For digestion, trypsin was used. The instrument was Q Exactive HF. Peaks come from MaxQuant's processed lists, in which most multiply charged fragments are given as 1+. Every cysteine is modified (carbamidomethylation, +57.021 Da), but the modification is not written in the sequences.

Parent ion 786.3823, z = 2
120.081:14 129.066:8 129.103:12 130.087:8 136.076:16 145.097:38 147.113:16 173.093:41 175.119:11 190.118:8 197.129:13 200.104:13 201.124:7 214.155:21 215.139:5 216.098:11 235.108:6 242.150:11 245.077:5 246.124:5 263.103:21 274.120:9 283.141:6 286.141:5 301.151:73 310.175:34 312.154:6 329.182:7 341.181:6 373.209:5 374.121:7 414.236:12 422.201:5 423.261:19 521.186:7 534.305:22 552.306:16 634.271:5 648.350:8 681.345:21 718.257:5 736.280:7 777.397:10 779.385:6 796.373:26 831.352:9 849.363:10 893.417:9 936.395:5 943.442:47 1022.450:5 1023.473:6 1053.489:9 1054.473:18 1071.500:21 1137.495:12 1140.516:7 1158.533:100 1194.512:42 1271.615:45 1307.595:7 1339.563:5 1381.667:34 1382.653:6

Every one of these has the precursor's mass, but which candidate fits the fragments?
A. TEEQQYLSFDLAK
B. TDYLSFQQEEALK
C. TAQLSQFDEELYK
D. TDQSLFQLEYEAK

C, i.e. TAQLSQFDEELYK.

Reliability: confident
Fragment matches: y9 1158.53 | b3 301.15 | y7 943.44 | y10 1271.62 | b2 173.09 | a2 145.10 | y11-H2O 1381.67 | y2 310.18 | y6 796.37 | int. QL-CO 214.16 | y5 681.35 | int. FD 263.10 | y8 1071.50 | y3 423.26 | y8-NH3 1054.47 | y1 147.11 | immonium Y 136.08 | y4 552.31 | immonium F 120.08 | int. AQ 200.10 | y1-H2O 129.10 | b4 414.24 | int. QL 242.15 | int. SQ 216.10 | y8-H2O 1053.49 | y1-NH3 130.09 | int. LS 201.12 | int. FDEE 521.19 | int. DEE 374.12 | int. QLS 329.18 | y9-H2O 1140.52 | b3-H2O 283.14 | int. FD-CO 235.11 | y11-NH3 1382.65 | int. DE 245.08